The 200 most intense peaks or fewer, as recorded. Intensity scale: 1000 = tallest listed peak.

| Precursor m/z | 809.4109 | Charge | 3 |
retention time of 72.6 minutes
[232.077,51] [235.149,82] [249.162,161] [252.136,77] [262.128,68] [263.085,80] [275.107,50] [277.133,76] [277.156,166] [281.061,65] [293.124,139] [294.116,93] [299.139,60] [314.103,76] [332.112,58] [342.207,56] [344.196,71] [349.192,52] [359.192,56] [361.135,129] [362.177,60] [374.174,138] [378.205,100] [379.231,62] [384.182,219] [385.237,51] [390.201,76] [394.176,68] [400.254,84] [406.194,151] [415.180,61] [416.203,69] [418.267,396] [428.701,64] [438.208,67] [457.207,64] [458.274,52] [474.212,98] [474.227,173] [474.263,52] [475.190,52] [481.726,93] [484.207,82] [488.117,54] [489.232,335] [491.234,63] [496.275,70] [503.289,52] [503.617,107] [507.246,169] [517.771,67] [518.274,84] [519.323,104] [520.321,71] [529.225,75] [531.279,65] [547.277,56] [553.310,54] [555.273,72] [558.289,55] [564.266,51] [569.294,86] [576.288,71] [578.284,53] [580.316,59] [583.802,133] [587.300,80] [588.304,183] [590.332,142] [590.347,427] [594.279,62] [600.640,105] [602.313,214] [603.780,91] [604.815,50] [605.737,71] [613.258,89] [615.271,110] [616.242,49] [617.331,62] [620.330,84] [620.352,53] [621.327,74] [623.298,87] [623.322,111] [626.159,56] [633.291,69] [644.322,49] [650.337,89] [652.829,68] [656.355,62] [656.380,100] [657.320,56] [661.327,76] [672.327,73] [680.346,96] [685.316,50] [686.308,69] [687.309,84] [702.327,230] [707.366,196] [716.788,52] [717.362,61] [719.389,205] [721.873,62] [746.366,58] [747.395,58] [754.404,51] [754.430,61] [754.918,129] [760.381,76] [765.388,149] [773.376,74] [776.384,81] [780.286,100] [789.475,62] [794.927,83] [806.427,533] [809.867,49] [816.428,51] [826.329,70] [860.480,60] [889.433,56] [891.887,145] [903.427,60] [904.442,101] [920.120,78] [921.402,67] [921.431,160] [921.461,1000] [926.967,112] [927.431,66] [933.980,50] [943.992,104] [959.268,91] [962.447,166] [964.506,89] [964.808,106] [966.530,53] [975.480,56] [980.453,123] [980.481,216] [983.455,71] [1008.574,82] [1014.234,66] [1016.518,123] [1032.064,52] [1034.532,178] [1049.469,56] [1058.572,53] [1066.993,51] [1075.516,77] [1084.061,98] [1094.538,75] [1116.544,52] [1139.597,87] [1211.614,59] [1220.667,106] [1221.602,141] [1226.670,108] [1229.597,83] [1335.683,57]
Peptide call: IYETLSGTDILDAIDSEATGTLK (confident, 99%)
Mods: none | Precursor mass error: -0.1 ppm | Matched intensity: 35% | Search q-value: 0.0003 | Neutral mass: 2425.211 Da | Stretches of unproven order: I1-Y2, G7-D9, I10-A13, G20-K23
Peak annotations: a2 = 249.162, b2 = 277.156, int DSE = 332.112, int TLSG = 359.192, int SGTD = 361.135, a3 = 378.205, y4-H2O = 400.254, b3 = 406.194, int DAID = 415.180, y4 = 418.267, b4-H2O = 489.232, b4 = 507.246, y10(2+) = 517.771, y10(2+) iso1 = 518.274, y5 = 519.323, y6 = 590.347, b5-H2O = 602.313, b5 = 620.330, b6 = 707.366, y21(3+) = 717.362, y7 = 719.389, b7-H2O = 746.366, y8 = 806.427, y9-H2O = 903.427, y9-NH3 = 904.442, y9 = 921.461, b9-H2O = 962.447, b9 = 980.453, y10-H2O = 1016.518, y10 = 1034.532, b10-H2O = 1075.516

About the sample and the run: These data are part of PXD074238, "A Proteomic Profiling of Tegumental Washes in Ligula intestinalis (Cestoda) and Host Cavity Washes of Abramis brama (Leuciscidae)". Sample conditions: extract: PBS wash with protease inhibitors. Proteolysis: trypsin. What were the spectra measured on? timsTOF Pro.